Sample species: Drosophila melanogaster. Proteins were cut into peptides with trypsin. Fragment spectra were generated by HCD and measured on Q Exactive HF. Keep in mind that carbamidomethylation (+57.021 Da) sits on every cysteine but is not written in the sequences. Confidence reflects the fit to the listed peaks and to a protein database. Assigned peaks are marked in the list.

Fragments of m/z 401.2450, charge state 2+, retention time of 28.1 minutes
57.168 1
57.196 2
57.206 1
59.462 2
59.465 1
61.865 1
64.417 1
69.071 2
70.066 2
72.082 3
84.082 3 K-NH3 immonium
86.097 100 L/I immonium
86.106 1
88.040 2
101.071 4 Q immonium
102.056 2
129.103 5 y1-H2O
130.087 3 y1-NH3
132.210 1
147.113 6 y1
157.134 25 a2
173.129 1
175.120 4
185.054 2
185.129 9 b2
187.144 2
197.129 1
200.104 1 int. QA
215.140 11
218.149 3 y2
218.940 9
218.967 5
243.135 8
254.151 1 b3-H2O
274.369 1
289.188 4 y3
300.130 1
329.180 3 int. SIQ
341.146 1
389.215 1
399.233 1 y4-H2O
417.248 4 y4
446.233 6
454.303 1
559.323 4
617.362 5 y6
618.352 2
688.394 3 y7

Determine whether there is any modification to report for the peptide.
Nope.

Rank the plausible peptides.
1. IASIQAAK (very high, 99%)

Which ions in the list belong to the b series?
b2.

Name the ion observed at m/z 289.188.
Ion: y3. m/z: 289.188. Corresponds to the last 3 residues (AAK), charge 1+.

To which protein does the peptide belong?
Hulk, isoform F (hlk, E1JGY6), residues 1587 to 1594.